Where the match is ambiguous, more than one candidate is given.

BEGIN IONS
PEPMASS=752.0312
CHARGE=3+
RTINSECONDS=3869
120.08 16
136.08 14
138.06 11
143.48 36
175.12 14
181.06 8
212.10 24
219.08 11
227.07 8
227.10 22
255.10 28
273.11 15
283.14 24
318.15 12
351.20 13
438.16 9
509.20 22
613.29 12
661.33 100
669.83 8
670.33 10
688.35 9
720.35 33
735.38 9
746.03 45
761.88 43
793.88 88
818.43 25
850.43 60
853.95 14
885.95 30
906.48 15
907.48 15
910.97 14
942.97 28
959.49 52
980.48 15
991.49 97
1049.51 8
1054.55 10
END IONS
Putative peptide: (me2)-EDPNALFTLFNDRIEEM(ox)R
ID confidence: 0.90
Mods: dimethylation on the N-terminus and oxidation on M17 | Theoretical neutral mass: 2253.0736 Da | Precursor mass error: -0.8 ppm | Share of listed intensity explained: 77% | Bond coverage: 9 of 17 | Stretches of unproven order: E1-D2, F10-M17
What each peak is: {"661.33": "y16^3+", "991.49": "y16^2+", "793.88": "y12^2+", "850.43": "y13^2+", "959.49": "y16-CH4SO^2+", "746.03": "parent-H2O^3+", "761.88": "y12-CH4SO^2+", "720.35": "y11^2+", "885.95": "y14^2+", "255.10": "b2-H2O", "942.97": "y15^2+", "818.43": "y13-CH4SO^2+", "212.10": "int. PN", "283.14": "int. PNA", "120.08": "immonium F", "273.11": "b2", "910.97": "y15-CH4SO^2+", "175.12": "y1", "853.95": "y14-CH4SO^2+", "613.29": "y9^2+", "670.33": "y10^2+ iso1", "688.35": "y11-CH4SO^2+", "669.83": "y10^2+"}

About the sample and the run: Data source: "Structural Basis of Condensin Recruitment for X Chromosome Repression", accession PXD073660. The sample was obtained from Caenorhabditis elegans. Sample details: treatment: BS3 cross-linking; dose: 0.5 mM BS3; extract: in-gel trypsin digest of cross-linked bands. Protease: trypsin. The instrument used was Orbitrap Ascend.